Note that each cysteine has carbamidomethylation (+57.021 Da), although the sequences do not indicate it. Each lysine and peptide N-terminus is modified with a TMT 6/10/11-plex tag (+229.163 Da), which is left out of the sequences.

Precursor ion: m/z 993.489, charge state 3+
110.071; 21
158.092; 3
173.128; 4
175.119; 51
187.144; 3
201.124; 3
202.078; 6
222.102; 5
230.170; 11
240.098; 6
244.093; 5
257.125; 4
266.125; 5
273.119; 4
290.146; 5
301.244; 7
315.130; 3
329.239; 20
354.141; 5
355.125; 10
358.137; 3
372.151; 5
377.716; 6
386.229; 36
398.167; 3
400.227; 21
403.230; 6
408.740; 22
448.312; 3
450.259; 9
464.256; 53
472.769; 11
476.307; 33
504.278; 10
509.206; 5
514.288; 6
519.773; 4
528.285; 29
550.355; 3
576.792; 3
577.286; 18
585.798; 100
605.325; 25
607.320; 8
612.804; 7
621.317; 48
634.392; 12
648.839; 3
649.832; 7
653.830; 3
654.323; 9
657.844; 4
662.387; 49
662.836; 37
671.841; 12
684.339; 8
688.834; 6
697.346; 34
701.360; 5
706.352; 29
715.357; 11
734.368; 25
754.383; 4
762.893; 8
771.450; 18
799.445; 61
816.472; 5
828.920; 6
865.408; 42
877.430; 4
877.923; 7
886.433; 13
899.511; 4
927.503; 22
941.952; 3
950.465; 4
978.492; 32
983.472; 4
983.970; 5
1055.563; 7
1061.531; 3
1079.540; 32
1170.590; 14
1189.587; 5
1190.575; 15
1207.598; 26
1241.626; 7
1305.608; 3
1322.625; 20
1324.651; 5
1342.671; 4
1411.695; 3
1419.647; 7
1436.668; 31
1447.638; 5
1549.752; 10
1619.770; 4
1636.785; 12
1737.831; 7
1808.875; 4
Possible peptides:
1. VFWHQQDATSLNDQTLMETTLDR [near certain]
Modified residues: only the fixed ones
Formula: C126[13C]4H201N34[15N]O43S
Matched intensity: 82%
Backbone bonds with an ion: 22 of 22
Protein: Biopolymer transporter ExbD (EU348_01925, A0A411DI18)
Measured neutral mass: 2977.445 Da
Stretches of unproven order: none
Interpreted peaks: imm(H) (110.071), y1-NH3 (158.092), internal SL-CO (173.128), y1 (175.119), internal SL (201.124), cleaved tag (230.170), internal QD (244.093), internal QQ (257.125), internal HQ (266.125), y2-NH3 (273.119), y2 (290.146), a1 (301.244), internal QDA (315.130), b1 (329.239), internal NDQ (358.137), internal QQD (372.151), b4^2 (400.227), y3 (403.230), a2 (448.312), b5^2 (464.256), b2 (476.307), y4 (504.278), b6-NH3^2 (519.773), b6^2 (528.285), b7-H2O^2 (576.792), b7-NH3^2 (577.286), b7^2 (585.798), y5 (605.325), b8-NH3^2 (612.804), b8^2 (621.317), a3 (634.392), b3 (662.387), b9-H2O^2 (662.836), b9^2 (671.841), b10-H2O^2 (706.352), b10^2 (715.357), y6 (734.368), b11-H2O^2 (762.893), a4 (771.450), b4 (799.445), b12^2 (828.920), y7 (865.408), b13-H2O^2 (877.430), b13-NH3^2 (877.923), b13^2 (886.433), a5 (899.511), b5 (927.503), b14-NH3^2 (941.952), b14^2 (950.465), y8 (978.492), b6 (1055.563), y9-H2O (1061.531), y9 (1079.540), b7 (1170.590), y10-H2O (1189.587), y10-NH3 (1190.575), y10 (1207.598), b8 (1241.626), y11-NH3 (1305.608), y11 (1322.625), b9 (1342.671), b10-H2O (1411.695), y12-NH3 (1419.647), y12 (1436.668), y13 (1549.752), y14-NH3 (1619.770), y14 (1636.785), y15 (1737.831), y16 (1808.875)

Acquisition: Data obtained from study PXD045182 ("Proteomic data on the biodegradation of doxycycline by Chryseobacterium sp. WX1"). The material is from Chryseobacterium sp. P567. The sample: strain: WX1; material: cells; time: 24 h; medium: doxycycline degradation medium. Protein cleavage by trypsin. The mass spectrometer used was Orbitrap Exploris 480, with HCD as the fragmentation method.